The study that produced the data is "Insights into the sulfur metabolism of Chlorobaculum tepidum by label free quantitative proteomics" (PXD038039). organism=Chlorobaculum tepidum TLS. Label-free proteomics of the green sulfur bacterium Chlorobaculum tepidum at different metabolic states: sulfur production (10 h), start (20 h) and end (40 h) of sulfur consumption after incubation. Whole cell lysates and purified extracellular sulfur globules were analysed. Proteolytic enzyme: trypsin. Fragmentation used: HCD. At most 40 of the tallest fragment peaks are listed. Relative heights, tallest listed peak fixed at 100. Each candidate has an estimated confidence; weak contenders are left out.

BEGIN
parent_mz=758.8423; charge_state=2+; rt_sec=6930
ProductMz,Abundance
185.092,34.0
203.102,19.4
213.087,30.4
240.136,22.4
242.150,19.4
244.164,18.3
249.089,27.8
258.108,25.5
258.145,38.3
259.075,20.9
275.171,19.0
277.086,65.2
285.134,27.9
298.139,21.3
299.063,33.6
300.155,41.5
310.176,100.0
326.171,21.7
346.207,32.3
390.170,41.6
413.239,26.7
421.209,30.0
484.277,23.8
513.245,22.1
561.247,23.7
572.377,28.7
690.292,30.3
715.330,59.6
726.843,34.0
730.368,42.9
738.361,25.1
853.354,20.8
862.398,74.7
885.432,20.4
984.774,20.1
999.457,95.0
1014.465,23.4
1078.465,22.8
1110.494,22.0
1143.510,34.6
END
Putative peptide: M(+15.99)ELQHFFEEYK (confidence 99%)
Modified residues: oxidation on M1
Chemical formula: C70H97N15O21S
Calculated mass: 1515.6704 Da
Mass error: -0.2 ppm
Intensity explained: 60%
Bond coverage: 7 of 10
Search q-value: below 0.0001
Protein match: inorganic diphosphatase (ppa, Q8KE67)
Taxon: Chlorobaculum tepidum
Precursor neutral mass: 1515.670 Da
Ion assignments: y2 310.176, y5 715.330, y6 862.398, y7 999.457, b2 277.086, b3 390.170, b8 1078.465, y3-H2O 421.209, y8-NH3 1110.494, b2-CH4SO 213.087, b2-H2O 259.075, b3-CH4SO 326.171, b6-CH4SO 738.361, b8-CH4SO 1014.465, b9-CH4SO 1143.510, a2 249.089, p-CH4SO 2+ 726.843, int LQ 242.150, int HF 285.134, int HFFE 561.247